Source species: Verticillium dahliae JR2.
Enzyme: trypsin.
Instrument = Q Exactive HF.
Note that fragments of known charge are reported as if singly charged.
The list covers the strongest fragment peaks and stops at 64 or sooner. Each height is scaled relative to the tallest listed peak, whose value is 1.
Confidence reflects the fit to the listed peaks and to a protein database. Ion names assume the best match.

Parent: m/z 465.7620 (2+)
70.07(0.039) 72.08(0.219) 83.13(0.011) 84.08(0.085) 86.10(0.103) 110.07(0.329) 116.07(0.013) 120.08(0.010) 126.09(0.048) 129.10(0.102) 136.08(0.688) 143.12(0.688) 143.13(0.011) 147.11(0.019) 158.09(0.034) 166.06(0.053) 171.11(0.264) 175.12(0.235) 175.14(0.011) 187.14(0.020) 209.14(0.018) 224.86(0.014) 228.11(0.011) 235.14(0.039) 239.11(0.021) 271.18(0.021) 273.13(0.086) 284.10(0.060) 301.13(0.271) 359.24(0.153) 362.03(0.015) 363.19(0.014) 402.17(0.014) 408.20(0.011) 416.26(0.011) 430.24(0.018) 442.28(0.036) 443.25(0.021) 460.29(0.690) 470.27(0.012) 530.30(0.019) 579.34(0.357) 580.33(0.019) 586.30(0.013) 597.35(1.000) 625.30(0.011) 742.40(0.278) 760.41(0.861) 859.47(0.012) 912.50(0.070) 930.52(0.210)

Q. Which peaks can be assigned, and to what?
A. 175.12 [y1]; 359.24 [y3]; 460.29 [y4]; 597.35 [y5]; 760.41 [y6]; 430.24 [y7^2]; 171.11 [b2]; 158.09 [y1-NH3]; 271.18 [y2-NH3]; 442.28 [y4-H2O]; 579.34 [y5-H2O]; 742.40 [y6-H2O]; 143.12 [a2]; 930.52 [parent]; 239.11 [int HT]; 273.13 [int YH-CO]; 301.13 [int YH]; 402.17 [int YHT]; 72.08 [imm. V]; 86.10 [imm. L/I]; 110.07 [imm. H]; 136.08 [imm. Y]

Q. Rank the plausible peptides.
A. AVYHTALR (confidence 99%)

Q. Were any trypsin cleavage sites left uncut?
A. None were missed.